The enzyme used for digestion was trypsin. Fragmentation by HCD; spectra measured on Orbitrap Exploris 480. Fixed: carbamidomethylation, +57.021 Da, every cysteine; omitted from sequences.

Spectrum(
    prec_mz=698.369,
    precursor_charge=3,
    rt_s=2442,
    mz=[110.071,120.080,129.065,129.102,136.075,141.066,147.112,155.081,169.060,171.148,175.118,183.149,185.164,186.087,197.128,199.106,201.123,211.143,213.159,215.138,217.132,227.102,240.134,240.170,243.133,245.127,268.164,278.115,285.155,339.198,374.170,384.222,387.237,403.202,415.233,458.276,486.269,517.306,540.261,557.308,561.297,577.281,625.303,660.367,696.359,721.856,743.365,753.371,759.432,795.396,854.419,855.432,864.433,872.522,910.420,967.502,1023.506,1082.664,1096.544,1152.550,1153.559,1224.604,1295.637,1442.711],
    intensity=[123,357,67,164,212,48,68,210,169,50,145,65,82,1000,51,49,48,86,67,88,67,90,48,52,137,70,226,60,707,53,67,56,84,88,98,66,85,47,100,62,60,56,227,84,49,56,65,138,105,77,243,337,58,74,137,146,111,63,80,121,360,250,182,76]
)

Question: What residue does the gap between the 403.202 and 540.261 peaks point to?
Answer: Observed difference: 137.059. Matching residue: histidine (H). Residue mass: 137.059.

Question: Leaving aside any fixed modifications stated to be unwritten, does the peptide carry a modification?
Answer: The answer is no.

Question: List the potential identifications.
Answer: GQVVPGLFAAGEITGGVHGGNR [very strong, 99%]

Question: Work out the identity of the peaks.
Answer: imm H = 110.07; imm F = 120.08; internal AG = 129.07; internal PG = 155.08; b2-NH3 = 169.06; y1 = 175.12; b2 = 186.09; internal VP = 197.13; internal IT = 215.14; internal PGL = 268.16; b3 = 285.16; b4 = 384.22; y4 = 403.20; internal PGLF = 415.23; internal PGLFA = 486.27; y5 = 540.26; internal PGLFAA = 557.31; y12++ = 577.28; y15++ = 721.86; y8 = 753.37; y9 = 854.42; y18++ = 855.43; y10 = 967.50; y11 = 1096.54; y12 = 1153.56; y13 = 1224.60; y14 = 1295.64; y15 = 1442.71
Probably co-isolated: LEAPLIVVATQGGK [z=2] - y1 = 147.11; b2 = 243.13; y6 = 561.30; y7 = 660.37; y8 = 759.43; y9 = 872.52